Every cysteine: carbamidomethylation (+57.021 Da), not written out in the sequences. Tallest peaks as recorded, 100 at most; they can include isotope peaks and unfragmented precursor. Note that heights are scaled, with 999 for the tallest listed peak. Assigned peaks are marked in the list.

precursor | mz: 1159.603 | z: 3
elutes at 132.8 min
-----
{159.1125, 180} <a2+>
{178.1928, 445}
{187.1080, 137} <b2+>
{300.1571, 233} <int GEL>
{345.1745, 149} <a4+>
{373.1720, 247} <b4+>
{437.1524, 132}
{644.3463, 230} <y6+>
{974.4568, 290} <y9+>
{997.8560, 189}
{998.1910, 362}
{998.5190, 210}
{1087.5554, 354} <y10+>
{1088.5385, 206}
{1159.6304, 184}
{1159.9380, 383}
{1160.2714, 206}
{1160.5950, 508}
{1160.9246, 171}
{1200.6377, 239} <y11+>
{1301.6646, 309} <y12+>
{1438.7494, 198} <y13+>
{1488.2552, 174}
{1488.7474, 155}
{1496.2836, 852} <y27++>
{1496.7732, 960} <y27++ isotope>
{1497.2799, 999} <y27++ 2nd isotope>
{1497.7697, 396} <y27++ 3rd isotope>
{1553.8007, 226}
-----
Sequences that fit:
#1 SVGELPSTVESLQKVQEQVHTLLSQDQAQAAR (prob. 90%)
Modifications: none
Elemental formula: C147H246N44O53
From protein: Cytoskeleton-associated protein 4 (CKAP4, Q07065)
Position in protein: 492-523
Protein's organism: Homo sapiens

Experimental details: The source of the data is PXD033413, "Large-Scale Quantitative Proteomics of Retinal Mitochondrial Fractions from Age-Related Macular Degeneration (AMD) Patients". Sample: Homo sapiens. Sample details: material: retinal pigment epithelium, organelle-enriched fraction; clinical group: no AMD (Minnesota Grading System stage 1). Digested with trypsin. The instrument used was Orbitrap Fusion Lumos.